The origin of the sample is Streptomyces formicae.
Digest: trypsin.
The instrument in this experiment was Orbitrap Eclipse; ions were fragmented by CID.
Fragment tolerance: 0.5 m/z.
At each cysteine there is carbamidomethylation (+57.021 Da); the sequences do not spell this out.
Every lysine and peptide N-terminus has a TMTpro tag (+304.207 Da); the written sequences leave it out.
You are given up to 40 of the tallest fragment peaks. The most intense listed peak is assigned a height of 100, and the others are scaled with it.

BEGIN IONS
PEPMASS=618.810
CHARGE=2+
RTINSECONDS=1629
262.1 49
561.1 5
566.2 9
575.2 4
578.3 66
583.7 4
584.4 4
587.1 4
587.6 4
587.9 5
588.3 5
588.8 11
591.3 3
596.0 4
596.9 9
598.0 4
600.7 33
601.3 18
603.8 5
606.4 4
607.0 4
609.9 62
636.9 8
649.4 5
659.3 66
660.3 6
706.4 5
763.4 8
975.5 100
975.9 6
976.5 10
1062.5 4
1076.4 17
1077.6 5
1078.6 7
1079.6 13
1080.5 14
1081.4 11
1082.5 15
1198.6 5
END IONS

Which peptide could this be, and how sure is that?
1. GTDAGGPDSR, firm

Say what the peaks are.
y2 262.1, b3 578.3, y6 588.3, parent-H2O++ 609.9, b4 649.4, y7 659.3, y7 isotope 660.3, b5 706.4, b6 763.4, b8 975.5, b9 1062.5

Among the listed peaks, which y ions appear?
y2, y6 and y7.

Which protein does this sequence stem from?
Beta-galactosidase (KY5_6360c, A0A291QIJ0), residues 471 to 480.

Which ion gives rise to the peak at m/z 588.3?
mz=588.3; ion=y6; description=the last 6 residues (GGPDSR), charge 1+